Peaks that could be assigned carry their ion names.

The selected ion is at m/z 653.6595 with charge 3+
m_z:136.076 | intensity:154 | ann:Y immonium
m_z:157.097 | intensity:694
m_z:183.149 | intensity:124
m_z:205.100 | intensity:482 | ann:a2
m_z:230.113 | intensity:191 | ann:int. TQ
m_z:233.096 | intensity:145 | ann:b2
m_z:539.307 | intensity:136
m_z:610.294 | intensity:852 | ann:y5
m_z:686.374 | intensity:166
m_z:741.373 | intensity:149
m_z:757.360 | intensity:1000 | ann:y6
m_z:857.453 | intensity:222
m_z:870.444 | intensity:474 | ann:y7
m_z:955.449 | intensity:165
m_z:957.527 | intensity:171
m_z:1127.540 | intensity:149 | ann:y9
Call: TMTQKELEQLFSQYGR (90%)
PTMs: none
Formula: C85H135N23O28S
Precursor error: -0.0 ppm
Explained intensity: 65%
Cleavages seen: 5 of 15
Observed mass: 1957.957 Da

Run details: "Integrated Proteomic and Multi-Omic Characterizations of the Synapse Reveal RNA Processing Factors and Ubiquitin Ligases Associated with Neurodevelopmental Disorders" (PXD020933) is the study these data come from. Organisms in this study: Homo sapiens and Mus musculus. Sample details: material: fetal cortex; time: third trimester; extract: postsynaptic density fraction. The digest was prepared with trypsin. Fragment spectra were generated by HCD and measured on Q Exactive.